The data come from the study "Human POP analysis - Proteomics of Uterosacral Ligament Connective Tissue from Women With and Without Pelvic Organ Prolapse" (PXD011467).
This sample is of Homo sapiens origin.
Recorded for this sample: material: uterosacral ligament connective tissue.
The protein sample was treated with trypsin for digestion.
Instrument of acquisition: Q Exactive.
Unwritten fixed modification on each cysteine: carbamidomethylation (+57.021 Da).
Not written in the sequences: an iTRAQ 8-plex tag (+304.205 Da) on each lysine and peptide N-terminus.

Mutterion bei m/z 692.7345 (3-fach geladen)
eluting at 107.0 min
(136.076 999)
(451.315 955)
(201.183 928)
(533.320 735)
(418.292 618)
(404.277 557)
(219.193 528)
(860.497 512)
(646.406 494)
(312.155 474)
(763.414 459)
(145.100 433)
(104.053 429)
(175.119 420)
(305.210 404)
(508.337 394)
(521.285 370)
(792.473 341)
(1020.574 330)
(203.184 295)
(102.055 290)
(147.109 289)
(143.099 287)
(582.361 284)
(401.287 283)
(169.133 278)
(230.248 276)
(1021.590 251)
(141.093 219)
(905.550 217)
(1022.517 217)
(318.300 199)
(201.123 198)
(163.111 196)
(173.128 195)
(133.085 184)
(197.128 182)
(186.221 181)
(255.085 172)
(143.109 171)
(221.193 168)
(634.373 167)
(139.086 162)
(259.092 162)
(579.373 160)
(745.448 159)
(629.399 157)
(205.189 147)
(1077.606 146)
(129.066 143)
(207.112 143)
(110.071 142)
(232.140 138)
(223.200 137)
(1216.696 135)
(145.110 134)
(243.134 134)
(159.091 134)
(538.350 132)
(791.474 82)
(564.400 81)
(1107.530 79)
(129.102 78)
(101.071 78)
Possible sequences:
#1 VEIVDPVDIYLN[Deamidated]LLR | 98%
Mods: deamidation on N12; Explained intensity: 34%; From protein: Phosphoglucomutase-like protein 5 (PGM5, Q15124); Taxon: Homo sapiens; Measured neutral mass: 2075.182 Da
What each peak is:
136.076 → Y immonium
533.320 → b2
404.277 → b1
860.497 → b5
646.406 → b3
312.155 → int. VDP
175.119 → y1
305.210 → tag ion
792.473 → y6
1020.574 → y8
102.055 → E immonium
401.287 → y3
905.550 → y7
629.399 → y5
1216.696 → y10